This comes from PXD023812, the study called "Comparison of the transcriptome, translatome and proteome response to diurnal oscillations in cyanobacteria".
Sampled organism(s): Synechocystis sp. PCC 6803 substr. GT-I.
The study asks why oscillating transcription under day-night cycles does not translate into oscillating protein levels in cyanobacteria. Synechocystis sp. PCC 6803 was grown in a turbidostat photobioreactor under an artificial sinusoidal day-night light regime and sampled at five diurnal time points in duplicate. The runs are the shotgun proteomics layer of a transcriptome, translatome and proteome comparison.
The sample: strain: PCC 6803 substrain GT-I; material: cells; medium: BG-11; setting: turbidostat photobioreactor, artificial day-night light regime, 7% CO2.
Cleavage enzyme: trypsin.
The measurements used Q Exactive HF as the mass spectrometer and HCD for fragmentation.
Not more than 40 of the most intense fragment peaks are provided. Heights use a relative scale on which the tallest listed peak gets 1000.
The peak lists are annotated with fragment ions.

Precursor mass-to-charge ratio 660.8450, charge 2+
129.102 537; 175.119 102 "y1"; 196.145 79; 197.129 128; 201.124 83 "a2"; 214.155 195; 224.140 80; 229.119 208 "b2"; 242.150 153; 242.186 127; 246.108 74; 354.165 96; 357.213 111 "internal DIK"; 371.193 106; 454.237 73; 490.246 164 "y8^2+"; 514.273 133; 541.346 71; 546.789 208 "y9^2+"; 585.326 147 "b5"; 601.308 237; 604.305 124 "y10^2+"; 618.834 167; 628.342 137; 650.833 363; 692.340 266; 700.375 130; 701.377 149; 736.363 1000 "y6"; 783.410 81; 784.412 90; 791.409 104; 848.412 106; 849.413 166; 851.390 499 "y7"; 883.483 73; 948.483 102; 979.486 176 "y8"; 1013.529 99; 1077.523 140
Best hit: IDIKDPETYAR
Estimated confidence: 0.99
PTMs: none; Monoisotopic mass: 1319.6721 Da; Error: +2.5 ppm; Share of listed intensity explained: 40%; Cleavages seen: 6 of 10; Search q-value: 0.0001; Protein match: Transcription termination/antitermination protein NusA (nusA, P72688); Protein's organism: Synechocystis sp.; Observed mass: 1319.675 Da